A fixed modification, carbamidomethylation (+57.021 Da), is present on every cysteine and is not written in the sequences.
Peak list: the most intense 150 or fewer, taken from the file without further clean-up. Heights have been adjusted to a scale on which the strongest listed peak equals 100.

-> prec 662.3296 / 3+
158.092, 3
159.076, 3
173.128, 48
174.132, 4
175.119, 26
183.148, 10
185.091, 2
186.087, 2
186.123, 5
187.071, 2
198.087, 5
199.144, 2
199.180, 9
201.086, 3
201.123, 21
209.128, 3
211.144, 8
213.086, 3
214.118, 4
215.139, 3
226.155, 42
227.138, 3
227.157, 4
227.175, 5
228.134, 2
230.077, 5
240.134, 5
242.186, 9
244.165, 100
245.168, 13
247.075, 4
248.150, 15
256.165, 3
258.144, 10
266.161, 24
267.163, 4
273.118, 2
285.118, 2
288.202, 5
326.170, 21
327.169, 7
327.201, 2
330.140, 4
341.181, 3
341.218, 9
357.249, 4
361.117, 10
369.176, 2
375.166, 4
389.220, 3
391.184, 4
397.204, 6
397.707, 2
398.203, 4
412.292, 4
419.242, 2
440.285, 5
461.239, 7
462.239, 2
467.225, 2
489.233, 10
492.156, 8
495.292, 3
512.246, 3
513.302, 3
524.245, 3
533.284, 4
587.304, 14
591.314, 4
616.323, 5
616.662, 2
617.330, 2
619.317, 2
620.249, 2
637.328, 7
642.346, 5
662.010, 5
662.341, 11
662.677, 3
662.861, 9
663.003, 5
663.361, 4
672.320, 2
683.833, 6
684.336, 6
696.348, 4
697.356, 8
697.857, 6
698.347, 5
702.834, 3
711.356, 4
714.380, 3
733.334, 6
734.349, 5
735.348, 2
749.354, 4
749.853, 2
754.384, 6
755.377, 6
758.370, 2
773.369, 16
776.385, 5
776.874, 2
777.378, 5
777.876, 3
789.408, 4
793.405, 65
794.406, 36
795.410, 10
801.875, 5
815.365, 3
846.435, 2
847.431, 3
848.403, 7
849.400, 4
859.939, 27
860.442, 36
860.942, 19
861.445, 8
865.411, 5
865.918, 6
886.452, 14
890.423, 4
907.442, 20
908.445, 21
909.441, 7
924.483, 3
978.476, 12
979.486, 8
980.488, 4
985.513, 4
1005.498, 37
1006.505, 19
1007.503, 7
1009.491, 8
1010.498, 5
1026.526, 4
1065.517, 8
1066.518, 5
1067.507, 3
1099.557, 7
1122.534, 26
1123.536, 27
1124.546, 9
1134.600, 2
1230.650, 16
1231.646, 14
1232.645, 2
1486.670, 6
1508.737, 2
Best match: AALKEEFGYKNDMMIPK (90%)
Calculated mass: 1983.9798 Da
Mass error: -6.5 ppm
Matched intensity: 25%
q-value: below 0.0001
Source protein: Large ribosomal subunit protein uL5 (rplE, Q5LW46)
Protein positions: 21-37
Organism: Ruegeria pomeroyi
Observed mass: 1983.967 Da
Order taken from the database: A1-L3, K4-E5, P16-K17
Peak assignments:
244.165	y2
357.249	y3
734.349	y6
848.403	y7
672.320	y11++
865.411	y14++
256.165	b3
513.302	b5
642.346	b6
789.408	b7
846.435	b8
1009.491	b9
683.833	b12++
749.354	b13++
226.155	y2-H2O
227.138	y2-NH3
1122.534	y9-NH3
495.292	b5-H2O
248.150	b5-H2O++
227.157	y2-H2O 13C
245.168	y2 13C
684.336	b12++ 13C
735.348	y6 13C
749.853	b13++ 13C
849.400	y7 13C
865.918	y14++ 13C
1010.498	b9 13C
1123.536	y9-NH3 13C
1124.546	y9-NH3 13C2
Another precursor seems to contribute: SLGSANPYNMIR (2+, m/z 661.83): y1 175.119, b2 201.123, b3 258.144, y2 288.202, y3 419.242, y4 533.284, y5 696.348, y6 793.405, y7 907.442, y8 978.476, y9 1065.517

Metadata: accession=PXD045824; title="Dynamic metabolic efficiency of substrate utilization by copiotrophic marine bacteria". Species in the dataset: Alteromonas macleodii and Ruegeria pomeroyi DSS-3. Sample details: strain: DSS-3; material: cells; medium: acetate. The proteins had been digested by trypsin. Data acquired on Orbitrap Fusion.